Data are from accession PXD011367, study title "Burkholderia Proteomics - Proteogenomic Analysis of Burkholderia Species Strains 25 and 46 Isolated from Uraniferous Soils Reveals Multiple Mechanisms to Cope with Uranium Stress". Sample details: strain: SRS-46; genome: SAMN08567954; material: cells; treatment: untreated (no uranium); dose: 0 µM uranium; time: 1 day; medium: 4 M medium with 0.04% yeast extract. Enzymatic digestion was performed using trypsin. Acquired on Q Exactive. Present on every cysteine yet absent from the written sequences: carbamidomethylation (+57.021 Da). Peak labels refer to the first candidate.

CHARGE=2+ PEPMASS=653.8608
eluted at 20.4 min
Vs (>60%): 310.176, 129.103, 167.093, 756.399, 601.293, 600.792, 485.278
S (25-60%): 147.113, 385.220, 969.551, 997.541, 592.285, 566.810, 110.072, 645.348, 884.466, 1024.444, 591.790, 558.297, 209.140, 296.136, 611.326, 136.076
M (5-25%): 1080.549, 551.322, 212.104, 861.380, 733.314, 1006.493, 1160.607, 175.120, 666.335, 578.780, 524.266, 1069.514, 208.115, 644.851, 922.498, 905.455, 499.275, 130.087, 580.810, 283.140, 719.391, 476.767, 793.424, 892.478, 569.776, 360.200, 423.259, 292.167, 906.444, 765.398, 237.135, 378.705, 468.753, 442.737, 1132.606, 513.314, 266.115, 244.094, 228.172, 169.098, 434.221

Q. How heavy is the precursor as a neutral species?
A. 1305.707 Da, from (m/z − 1.00728) × 2.

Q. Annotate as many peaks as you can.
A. 147.11 y1 +K | 310.18 y2 +Y | 423.26 y3 +I | 551.32 y4 +Q | 922.50 y7 +KQD | 385.22 b3 +RID | 513.31 b4 +K | 756.40 b6 +QD | 378.71 b6^2 | 884.47 b7 +Q | 442.74 b7^2 | 997.54 b8 +I | 499.28 b8^2 | 1160.61 b9 +Y | 580.81 b9^2 | 129.10 y1-H2O | 130.09 y1-NH3 | 292.17 y2-H2O | 1132.61 y9-H2O | 566.81 y9-H2O^2 | 434.22 b7-NH3^2 | 969.55 a8 | 644.85 precursor-H2O^2 | 645.35 precursor-NH3^2 | 136.08 Y immonium

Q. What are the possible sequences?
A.
- RIDKQDQIYK, probability 0.99

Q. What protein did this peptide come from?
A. Protein translocase subunit SecA (secA, A0A8I1B1M5, Burkholderia cepacia), residues 423 to 432; the same sequence is also encoded elsewhere (other genes: 1).

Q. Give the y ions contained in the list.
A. y1, y2, y3, y4 and y7.

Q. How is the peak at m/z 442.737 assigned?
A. m/z: 442.737 | Ion: b7^2 | Description: the first 7 residues (RIDKQDQ), charge 2+

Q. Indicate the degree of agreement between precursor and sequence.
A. Error in ppm: +2.3 (calculated m/z 653.8593).